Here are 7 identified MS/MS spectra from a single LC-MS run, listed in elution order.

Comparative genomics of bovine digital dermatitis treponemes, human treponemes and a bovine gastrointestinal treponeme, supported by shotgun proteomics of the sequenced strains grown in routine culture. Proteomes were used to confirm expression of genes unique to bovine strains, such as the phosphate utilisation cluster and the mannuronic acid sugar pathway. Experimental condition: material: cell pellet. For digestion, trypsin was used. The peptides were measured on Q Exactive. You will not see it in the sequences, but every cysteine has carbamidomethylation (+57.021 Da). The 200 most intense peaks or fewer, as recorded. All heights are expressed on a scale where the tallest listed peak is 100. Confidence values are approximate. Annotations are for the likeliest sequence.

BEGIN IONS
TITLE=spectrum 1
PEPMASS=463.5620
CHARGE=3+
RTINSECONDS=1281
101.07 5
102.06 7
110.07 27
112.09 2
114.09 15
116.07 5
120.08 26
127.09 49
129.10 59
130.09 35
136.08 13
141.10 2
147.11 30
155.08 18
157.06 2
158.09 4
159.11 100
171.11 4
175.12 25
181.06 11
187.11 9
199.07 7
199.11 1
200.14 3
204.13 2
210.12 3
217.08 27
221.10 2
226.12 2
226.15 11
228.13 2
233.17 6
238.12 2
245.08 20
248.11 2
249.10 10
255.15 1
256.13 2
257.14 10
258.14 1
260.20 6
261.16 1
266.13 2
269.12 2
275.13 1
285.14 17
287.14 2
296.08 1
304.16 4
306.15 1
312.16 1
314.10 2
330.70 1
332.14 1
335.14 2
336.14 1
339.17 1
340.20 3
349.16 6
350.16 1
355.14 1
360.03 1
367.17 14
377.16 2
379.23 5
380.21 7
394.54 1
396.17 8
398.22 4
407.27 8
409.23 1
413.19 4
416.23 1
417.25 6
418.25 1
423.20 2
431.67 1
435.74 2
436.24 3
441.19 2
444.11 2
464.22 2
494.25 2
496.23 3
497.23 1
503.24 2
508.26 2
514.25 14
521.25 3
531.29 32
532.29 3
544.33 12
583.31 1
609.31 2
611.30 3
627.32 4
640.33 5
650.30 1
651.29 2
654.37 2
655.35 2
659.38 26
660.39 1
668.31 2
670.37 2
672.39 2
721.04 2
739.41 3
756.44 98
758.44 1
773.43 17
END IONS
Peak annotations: {"175.12": "y1 +R", "304.16": "y2 +E", "417.25": "y3 +I", "531.29": "y4 +N", "659.38": "y5 +K", "756.44": "y6 +P", "436.24": "y7^2+ +D", "187.11": "b2 +SV", "158.09": "y1-NH3", "287.14": "y2-NH3", "257.14": "y4-H2O^2+", "739.41": "y6-NH3", "159.11": "a2", "340.20": "PKN internal", "102.06": "Imm-E", "112.09": "Imm-R-NH3", "418.25": "y3 isotope", "532.29": "y4 isotope", "660.39": "y5 isotope"}
Ranking:
1. SVDESDPKNIER [99%]

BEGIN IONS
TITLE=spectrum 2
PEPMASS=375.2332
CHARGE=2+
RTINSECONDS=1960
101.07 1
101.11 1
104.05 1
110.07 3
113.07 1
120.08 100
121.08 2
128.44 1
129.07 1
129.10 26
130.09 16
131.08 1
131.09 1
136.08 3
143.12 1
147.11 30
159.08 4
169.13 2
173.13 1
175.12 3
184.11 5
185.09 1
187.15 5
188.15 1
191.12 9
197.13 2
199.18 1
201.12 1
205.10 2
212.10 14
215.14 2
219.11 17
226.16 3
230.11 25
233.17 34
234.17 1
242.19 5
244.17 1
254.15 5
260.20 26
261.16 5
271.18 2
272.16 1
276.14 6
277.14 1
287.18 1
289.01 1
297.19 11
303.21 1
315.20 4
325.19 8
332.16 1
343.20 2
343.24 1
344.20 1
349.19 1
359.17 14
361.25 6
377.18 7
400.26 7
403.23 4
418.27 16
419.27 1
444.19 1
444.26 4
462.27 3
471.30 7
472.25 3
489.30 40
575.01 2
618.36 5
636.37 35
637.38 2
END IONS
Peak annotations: {"147.11": "y1 +K", "260.20": "y2 +L", "361.25": "y3 +T", "418.27": "y4 +G", "489.30": "y5 +A", "636.37": "y6 +F", "261.16": "b2 +IF", "129.10": "y1-H2O", "130.09": "y1-NH3", "242.19": "y2-H2O", "343.24": "y3-H2O", "400.26": "y4-H2O", "201.12": "y4-NH3^2+", "471.30": "y5-H2O", "618.36": "y6-H2O", "472.25": "b5-H2O", "233.17": "a2", "101.07": "AG-CO internal", "129.07": "AG internal", "131.08": "GT-CO internal", "159.08": "GT internal", "187.15": "TL-CO internal", "191.12": "FA-CO internal", "197.13": "TL-H2O internal", "212.10": "AGT-H2O internal", "215.14": "TL internal", "219.11": "FA internal", "230.11": "AGT internal", "254.15": "GTL-H2O internal", "272.16": "GTL internal", "276.14": "FAG internal", "343.20": "AGTL internal", "377.18": "FAGT internal", "101.11": "Imm-K", "120.08": "Imm-F", "121.08": "Imm-F isotope", "131.09": "y1-NH3 isotope", "188.15": "TL-CO internal isotope", "234.17": "a2 isotope", "277.14": "FAG internal isotope", "344.20": "AGTL internal isotope", "419.27": "y4 isotope", "637.38": "y6 isotope"}
Ranking:
1. IFAGTLK [99%]

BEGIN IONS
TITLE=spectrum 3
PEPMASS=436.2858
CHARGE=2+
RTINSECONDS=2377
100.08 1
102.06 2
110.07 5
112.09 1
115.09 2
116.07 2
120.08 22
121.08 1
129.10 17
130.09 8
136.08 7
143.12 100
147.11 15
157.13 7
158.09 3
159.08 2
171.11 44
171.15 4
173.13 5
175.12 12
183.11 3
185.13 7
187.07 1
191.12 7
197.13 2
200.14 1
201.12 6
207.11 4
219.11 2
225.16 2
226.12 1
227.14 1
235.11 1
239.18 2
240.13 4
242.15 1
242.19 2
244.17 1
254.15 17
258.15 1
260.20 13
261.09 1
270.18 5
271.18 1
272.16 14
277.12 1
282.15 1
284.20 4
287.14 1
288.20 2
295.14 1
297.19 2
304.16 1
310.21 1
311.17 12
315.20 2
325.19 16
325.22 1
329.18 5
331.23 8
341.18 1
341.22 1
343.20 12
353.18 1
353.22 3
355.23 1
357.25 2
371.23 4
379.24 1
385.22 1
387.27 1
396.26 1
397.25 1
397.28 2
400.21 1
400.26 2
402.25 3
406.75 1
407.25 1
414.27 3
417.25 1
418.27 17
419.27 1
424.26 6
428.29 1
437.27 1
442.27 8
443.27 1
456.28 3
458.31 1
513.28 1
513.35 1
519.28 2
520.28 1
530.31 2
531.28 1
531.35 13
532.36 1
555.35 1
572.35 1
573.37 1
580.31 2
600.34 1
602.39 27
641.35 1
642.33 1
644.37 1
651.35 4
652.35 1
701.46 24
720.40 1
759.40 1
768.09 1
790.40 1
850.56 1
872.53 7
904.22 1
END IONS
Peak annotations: {"147.11": "y1 +K", "260.20": "y2 +I", "331.23": "y3 +A", "418.27": "y4 +S", "531.35": "y5 +L", "602.39": "y6 +A", "701.46": "y7 +V", "171.11": "b2 +AV", "270.18": "b3 +V", "341.22": "b4 +A", "129.10": "y1-H2O", "130.09": "y1-NH3", "400.26": "y4-H2O", "201.12": "y4-NH3^2+", "513.35": "y5-H2O", "143.12": "a2", "242.19": "a3", "157.13": "AL-CO internal", "159.08": "SA internal", "185.13": "AL internal", "254.15": "ALS-H2O internal", "272.16": "ALS internal", "284.20": "VAL internal", "343.20": "ALSA internal", "371.23": "VALS internal", "419.27": "y4 isotope", "532.36": "y5 isotope"}
Ranking:
1. AVVALSAIK [99%]

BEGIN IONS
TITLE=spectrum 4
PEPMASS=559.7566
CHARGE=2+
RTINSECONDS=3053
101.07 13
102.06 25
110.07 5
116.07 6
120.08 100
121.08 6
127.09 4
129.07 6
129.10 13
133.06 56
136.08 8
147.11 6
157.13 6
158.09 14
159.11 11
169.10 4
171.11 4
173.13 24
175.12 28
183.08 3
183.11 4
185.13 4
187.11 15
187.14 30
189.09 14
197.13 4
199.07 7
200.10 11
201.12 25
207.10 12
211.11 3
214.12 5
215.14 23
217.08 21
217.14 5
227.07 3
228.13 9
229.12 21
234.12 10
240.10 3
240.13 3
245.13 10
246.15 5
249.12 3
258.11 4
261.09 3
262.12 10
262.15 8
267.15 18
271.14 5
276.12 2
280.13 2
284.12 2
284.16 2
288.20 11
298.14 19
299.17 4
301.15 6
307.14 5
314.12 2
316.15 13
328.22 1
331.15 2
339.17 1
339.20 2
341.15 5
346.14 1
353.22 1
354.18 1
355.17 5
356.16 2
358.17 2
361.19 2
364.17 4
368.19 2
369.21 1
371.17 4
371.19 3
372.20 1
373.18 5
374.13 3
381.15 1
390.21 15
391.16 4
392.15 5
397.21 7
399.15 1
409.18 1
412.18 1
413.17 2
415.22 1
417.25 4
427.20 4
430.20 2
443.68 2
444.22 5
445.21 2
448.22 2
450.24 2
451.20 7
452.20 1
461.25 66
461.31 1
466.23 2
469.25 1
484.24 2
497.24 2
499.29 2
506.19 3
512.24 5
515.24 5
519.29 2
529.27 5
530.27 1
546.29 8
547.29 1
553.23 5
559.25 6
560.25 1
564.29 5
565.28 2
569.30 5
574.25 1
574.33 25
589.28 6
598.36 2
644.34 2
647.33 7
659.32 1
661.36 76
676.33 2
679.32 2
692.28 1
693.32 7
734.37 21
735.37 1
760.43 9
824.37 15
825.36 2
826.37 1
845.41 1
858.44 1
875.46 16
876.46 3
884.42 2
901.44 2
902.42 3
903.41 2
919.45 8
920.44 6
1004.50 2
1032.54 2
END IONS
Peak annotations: {"147.11": "y1 +K", "307.14": "y2 +C", "364.17": "y3 +G", "451.20": "y4 +S", "564.29": "y5 +L", "693.32": "y6 +E", "824.37": "y7 +M", "129.10": "y1-H2O", "267.15": "a2", "102.06": "Imm-E", "120.08": "Imm-F", "121.08": "Imm-F isotope", "452.20": "y4 isotope", "825.36": "y7 isotope", "826.37": "y7 2nd isotope"}
Ranking:
1. FFMELSGCK [99%]
Probably co-isolated: VESVNFEDVSIAQSR, charge 3, m/z 560.61; its peaks: y1 175.12, b2 229.12, y2 262.15, b3 316.15, y3 390.21, b4 415.22, y4 461.25, b5 529.27, y5 574.33, y6 661.36, b6 676.33, y7 760.43, y8 875.46, y9 1004.50

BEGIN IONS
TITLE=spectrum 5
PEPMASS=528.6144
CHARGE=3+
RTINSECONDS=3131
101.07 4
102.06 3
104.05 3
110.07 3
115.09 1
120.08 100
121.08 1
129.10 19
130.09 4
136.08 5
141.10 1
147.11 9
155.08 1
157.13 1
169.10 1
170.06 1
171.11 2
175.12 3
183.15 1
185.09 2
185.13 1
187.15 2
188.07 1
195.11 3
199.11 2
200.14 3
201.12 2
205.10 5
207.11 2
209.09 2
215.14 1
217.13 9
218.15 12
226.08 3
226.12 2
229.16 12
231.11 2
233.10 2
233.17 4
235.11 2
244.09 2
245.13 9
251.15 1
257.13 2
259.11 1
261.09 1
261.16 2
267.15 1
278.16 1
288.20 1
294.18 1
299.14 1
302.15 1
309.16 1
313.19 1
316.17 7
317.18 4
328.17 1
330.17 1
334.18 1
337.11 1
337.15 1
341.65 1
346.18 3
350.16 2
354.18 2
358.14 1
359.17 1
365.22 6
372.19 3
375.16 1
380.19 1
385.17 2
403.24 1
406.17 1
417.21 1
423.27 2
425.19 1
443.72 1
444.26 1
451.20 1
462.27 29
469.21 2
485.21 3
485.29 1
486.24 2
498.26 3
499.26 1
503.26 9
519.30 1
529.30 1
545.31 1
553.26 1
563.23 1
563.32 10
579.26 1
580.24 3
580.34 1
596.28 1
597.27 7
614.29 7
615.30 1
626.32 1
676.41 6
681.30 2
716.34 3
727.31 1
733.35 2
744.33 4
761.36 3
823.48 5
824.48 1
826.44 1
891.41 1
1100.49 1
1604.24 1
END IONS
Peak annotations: {"147.11": "y1 +K", "218.15": "y2 +A", "365.22": "y3 +F", "462.27": "y4 +P", "563.32": "y5 +T", "676.41": "y6 +I", "823.48": "y7 +F", "372.19": "b3 +KNE", "486.24": "b4 +N", "614.29": "b5 +Q", "761.36": "b6 +F", "129.10": "y1-H2O", "130.09": "y1-NH3", "200.14": "y2-H2O", "201.12": "y2-NH3", "444.26": "y4-H2O", "545.31": "y5-H2O", "403.24": "y7-H2O^2+", "226.12": "b2-NH3", "354.18": "b3-H2O", "469.21": "b4-NH3", "235.11": "b4-NH3^2+", "596.28": "b5-H2O", "597.27": "b5-NH3", "299.14": "b5-NH3^2+", "744.33": "b6-NH3", "891.41": "b7-NH3", "171.11": "TP-CO internal", "187.15": "IT-CO internal", "199.11": "TP internal", "215.14": "IT internal", "217.13": "PF-CO internal", "226.08": "NE-H2O internal", "233.17": "FI-CO internal", "244.09": "NE internal", "245.13": "PF internal", "261.16": "FI internal", "316.17": "PFA internal", "328.17": "TPF-H2O internal", "346.18": "TPF internal", "358.14": "NEN internal", "417.21": "TPFA internal", "101.07": "Imm-Q", "102.06": "Imm-E", "120.08": "Imm-F", "121.08": "Imm-F isotope", "615.30": "b5 isotope", "824.48": "y7 isotope"}
Ranking:
1. KNENQFFITPFAK [99%]

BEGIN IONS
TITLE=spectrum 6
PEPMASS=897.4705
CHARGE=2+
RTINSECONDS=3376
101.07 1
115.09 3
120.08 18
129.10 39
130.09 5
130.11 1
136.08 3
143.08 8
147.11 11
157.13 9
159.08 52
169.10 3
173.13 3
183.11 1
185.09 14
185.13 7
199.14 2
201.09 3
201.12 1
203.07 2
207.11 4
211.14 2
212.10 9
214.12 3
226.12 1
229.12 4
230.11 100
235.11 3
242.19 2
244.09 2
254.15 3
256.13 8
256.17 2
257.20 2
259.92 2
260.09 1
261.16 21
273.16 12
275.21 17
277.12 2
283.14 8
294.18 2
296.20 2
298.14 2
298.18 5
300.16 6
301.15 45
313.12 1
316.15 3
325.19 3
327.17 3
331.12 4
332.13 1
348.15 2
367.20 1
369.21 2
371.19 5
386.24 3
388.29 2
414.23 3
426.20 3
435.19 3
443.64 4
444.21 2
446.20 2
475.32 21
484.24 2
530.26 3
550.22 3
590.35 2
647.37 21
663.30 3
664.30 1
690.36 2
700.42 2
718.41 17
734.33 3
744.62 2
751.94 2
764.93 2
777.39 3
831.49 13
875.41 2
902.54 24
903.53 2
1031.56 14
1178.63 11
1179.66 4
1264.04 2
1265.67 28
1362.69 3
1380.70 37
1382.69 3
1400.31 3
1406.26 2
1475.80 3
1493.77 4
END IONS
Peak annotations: {"147.11": "y1 +K", "275.21": "y2 +K", "388.29": "y3 +I", "475.32": "y4 +S", "590.35": "y5 +D", "647.37": "y6 +G", "718.41": "y7 +A", "831.49": "y8 +L", "902.54": "y9 +A", "1031.56": "y10 +E", "1178.63": "y11 +F", "1265.67": "y12 +S", "1380.70": "y13 +D", "1493.77": "y14 +L", "159.08": "b2 +SA", "230.11": "b3 +A", "301.15": "b4 +A", "414.23": "b5 +L", "129.10": "y1-H2O", "130.09": "y1-NH3", "257.20": "y2-H2O", "1362.69": "y13-H2O", "212.10": "b3-H2O", "283.14": "b4-H2O", "273.16": "a4", "386.24": "a5", "115.09": "AA-CO internal", "143.08": "AA internal", "157.13": "AL-CO internal", "173.13": "SI-CO internal", "183.11": "SI-H2O internal", "185.13": "AL internal", "201.09": "EA internal", "201.12": "SI internal", "203.07": "DS internal", "207.11": "SF-CO internal", "214.12": "AAA internal", "229.12": "LD internal", "235.11": "SF internal", "242.19": "IK internal", "244.09": "AGD internal", "256.17": "AAL internal", "260.09": "GDS internal", "277.12": "FE internal", "298.14": "LDS-H2O internal", "300.16": "ALD internal", "316.15": "LDS internal", "331.12": "AGDS internal", "348.15": "FEA internal", "371.19": "AALD internal", "435.19": "SFEA internal", "120.08": "Imm-F", "130.11": "y1-H2O isotope", "332.13": "AGDS internal isotope", "903.53": "y9 isotope"}
Ranking:
1. SAAALDSFEALAGDSIKK [99%]

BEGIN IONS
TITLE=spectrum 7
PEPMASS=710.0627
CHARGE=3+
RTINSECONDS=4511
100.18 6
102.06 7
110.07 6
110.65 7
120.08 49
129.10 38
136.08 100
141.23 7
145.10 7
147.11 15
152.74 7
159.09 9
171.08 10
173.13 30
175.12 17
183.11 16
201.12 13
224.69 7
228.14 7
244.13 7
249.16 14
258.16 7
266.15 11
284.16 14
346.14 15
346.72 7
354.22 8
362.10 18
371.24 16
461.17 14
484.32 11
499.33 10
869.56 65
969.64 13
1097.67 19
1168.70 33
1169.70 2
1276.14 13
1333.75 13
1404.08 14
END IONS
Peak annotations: {"175.12": "y1 +R", "371.24": "y3 +PV", "484.32": "y4 +L", "869.56": "y8", "1097.67": "y10 +EV", "1168.70": "y11 +A", "201.12": "b2 +LS", "354.22": "y3-NH3", "183.11": "b2-H2O", "284.16": "b3-H2O", "173.13": "a2", "244.13": "VGS internal", "346.14": "VDM internal", "362.10": "DMD internal", "461.17": "VDMD internal", "102.06": "Imm-E", "1169.70": "y11 isotope"}
Ranking:
1. LSTVDMDVVAEVGSLKLPVR [90%]